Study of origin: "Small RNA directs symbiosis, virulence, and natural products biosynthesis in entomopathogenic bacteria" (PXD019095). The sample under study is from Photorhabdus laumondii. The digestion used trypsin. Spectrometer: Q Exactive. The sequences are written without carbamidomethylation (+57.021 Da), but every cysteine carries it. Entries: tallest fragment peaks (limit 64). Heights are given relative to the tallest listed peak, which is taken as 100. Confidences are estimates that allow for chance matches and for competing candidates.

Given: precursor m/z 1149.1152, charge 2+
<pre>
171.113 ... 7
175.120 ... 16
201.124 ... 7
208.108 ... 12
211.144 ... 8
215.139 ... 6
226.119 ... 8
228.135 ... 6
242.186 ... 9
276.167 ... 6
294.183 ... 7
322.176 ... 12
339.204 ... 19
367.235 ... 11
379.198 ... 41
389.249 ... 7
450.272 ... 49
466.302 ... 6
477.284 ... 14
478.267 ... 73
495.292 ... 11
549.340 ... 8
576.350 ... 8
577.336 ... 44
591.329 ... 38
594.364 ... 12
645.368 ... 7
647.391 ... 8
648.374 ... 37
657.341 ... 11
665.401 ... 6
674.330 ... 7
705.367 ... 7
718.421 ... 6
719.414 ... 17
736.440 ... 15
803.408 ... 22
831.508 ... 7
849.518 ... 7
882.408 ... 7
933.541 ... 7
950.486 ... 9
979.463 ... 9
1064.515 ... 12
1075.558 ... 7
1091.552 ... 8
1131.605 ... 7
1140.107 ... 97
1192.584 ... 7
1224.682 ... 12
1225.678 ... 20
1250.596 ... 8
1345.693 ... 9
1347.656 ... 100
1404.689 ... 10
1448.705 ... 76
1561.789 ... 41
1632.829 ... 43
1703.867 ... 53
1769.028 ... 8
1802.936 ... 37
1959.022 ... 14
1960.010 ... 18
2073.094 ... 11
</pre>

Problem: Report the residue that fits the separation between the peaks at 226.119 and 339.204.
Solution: The gap equals 113.085 and corresponds to leucine or isoleucine (L/I), which has a residue mass of 113.084.

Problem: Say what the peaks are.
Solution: 175.120 is y(1)+; 276.167 is y(2)+; 389.249 is y(3)+; 591.329 is y(5)+; 803.408 is y(7)+; 950.486 is y(8)+; 1064.515 is y(9)+; 1250.596 is y(10)+; 1347.656 is y(11)+; 674.330 is y(11)++; 1448.705 is y(12)+; 1561.789 is y(13)+; 1632.829 is y(14)+; 1703.867 is y(15)+; 1802.936 is y(16)+; 1959.022 is y(18)+; 226.119 is b(2)+; 339.204 is b(3)+; 495.292 is b(5)+; 594.364 is b(6)+; 665.401 is b(7)+; 736.440 is b(8)+; 849.518 is b(9)+; 208.108 is b(2)-H2O+; 322.176 is b(3)-NH3+; 379.198 is b(4)-NH3+; 477.284 is b(5)-H2O+; 478.267 is b(5)-NH3+; 576.350 is b(6)-H2O+; 577.336 is b(6)-NH3+; 647.391 is b(7)-H2O+; 648.374 is b(7)-NH3+; 718.421 is b(8)-H2O+; 719.414 is b(8)-NH3+; 831.508 is b(9)-H2O+; 933.541 is b(10)-NH3+; 1140.107 is precursor-H2O++; 171.113 is int. IG; 211.144 is int. PI; 215.139 is int. IT; 367.235 is int. PIGV; 466.302 is int. PIGVV; 1960.010 is y(18)+ M+1

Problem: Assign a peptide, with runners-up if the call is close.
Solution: QPIGVVAAITPWNFPN[+0.9840]AMITR
Confidence: 0.98